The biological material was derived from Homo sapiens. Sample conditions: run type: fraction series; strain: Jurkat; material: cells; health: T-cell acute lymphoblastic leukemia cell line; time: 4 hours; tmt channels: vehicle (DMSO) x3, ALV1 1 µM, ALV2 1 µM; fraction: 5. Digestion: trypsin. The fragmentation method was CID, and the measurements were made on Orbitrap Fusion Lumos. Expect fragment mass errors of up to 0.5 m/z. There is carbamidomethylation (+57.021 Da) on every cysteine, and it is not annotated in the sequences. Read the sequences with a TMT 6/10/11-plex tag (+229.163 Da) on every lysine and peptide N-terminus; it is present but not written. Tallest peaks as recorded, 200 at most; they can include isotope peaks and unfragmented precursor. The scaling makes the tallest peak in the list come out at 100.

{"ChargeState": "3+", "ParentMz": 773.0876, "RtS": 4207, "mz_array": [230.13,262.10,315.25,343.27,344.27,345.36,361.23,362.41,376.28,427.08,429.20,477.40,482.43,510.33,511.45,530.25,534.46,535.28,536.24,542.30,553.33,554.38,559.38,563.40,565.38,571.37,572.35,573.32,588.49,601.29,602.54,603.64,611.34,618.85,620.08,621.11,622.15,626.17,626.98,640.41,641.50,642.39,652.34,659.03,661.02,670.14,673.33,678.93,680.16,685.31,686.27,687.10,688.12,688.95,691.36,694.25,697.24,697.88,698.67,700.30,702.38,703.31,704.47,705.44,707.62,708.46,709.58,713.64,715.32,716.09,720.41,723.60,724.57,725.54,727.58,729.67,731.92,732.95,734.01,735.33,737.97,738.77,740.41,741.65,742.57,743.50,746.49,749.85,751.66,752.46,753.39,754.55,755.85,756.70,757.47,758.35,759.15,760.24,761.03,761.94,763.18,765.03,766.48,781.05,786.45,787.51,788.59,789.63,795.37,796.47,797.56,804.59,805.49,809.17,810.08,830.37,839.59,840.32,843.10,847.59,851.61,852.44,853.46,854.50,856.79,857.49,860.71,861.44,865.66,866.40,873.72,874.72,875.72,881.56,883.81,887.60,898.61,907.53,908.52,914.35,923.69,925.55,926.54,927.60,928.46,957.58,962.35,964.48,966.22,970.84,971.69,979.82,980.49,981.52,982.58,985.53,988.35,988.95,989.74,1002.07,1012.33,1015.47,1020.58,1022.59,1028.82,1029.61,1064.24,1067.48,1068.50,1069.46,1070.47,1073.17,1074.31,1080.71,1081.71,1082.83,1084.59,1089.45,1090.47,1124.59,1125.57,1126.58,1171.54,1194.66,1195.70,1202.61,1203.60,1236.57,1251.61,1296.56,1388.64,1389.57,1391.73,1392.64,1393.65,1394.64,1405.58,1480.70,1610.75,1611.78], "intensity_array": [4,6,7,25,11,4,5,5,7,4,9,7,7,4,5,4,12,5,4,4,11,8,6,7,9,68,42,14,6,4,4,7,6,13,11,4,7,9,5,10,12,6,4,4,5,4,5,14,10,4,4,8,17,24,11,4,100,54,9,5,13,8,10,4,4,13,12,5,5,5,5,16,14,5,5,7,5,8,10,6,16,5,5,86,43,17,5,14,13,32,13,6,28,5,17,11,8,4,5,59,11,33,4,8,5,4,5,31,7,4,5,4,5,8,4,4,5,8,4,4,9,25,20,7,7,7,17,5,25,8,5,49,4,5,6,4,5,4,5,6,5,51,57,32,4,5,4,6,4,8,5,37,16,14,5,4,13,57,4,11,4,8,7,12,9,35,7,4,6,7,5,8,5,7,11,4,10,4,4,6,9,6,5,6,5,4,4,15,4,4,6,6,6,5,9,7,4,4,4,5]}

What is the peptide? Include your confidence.
LPLSTPSPGNGSQGSHPLVSR
Probability correct: 99%
Close rivals: -

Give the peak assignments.
262.10: y2 | 315.25: a1 | 343.27: b1 | 361.23: y3 | 534.46: y10++ | 553.33: b3 or y5-H2O | 571.37: y5 | 626.17: b11++ | 640.41: b4 | 691.36: y6-NH3 | 697.24: y14++ | 708.46: y6 | 740.41: y15++ | 741.65: b5 | 742.57: b5 iso1 | 761.94: b14++ | 795.37: y7 | 852.44: y8 | 907.53: b7-H2O | 925.55: b7 | 980.49: y9 | 988.35: y20++ | 1022.59: b8 | 1028.82: b19++ | 1067.48: y10 | 1124.59: y11

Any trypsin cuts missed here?
No site was missed.

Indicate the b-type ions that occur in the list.
b1, b4, b5, b7, b8, b11, b14 and b19.